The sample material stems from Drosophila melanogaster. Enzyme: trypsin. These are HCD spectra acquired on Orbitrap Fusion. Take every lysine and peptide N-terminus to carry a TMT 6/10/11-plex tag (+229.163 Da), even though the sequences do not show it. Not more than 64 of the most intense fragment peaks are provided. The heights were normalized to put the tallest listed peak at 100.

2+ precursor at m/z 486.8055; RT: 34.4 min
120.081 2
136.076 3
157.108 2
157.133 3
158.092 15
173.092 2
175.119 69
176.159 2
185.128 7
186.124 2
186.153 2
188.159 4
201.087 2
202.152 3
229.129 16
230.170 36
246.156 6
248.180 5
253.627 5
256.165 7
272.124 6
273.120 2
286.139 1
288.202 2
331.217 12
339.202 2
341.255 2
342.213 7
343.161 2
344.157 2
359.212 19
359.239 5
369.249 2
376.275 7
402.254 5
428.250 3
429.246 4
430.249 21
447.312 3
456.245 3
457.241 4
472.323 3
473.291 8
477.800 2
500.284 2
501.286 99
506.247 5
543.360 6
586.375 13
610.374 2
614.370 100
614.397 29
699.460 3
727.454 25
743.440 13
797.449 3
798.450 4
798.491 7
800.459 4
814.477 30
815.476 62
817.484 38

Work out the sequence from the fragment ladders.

Since the precursor at m/z 486.8055 has charge 2+, its neutral mass is 971.596 Da.

y ions: C-terminus first, starting mass water plus a proton (19.018):
y1 175.119: +156.101 = R
y2 246.156: +71.037 = A
y3 359.239: +113.083 = L/I
y4 472.323: +113.084 = L/I
y5 543.360: +71.037 = A
y6 614.397: +71.037 = A
The last y ion falls 358.21 short of MH+, which corresponds to E with the terminal +229.16

b ions read from the N-terminal end; the starting point is a proton (1.007):
b1 359.212: +358.205 = E with the terminal +229.16
b2 430.249: +71.037 = A
b3 501.286: +71.037 = A
b4 614.370: +113.084 = L/I
b5 727.454: +113.084 = L/I
b6 798.491: +71.037 = A
Gap between the last b ion and the whole peptide (MH+, less water): 156.10 = R

The matching peptide is EAAIIAR; 971.597 Da is its calculated mass. Note that the steps do not separate L from I.

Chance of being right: 0.99
Fragment matches: 614.370 [b4], 501.286 [b3], 175.119 [y1], 230.170 [whole tag], 614.397 [y6], 727.454 [b5], 430.249 [b2], 359.212 [b1], 229.129 [y2-NH3], 158.092 [y1-NH3], 586.375 [a4], 331.217 [a1], 473.291 [a3], 256.165 [int AAI], 185.128 [int AI], 342.213 [y3-NH3], 798.491 [b6], 246.156 [y2], 543.360 [y5], 359.239 [y3], 402.254 [a2], 699.460 [a5], 157.133 [int AI-CO], 472.323 [y4], 369.249 [int AAII], 157.108 [y1-H2O], 477.800 [prec-H2O++]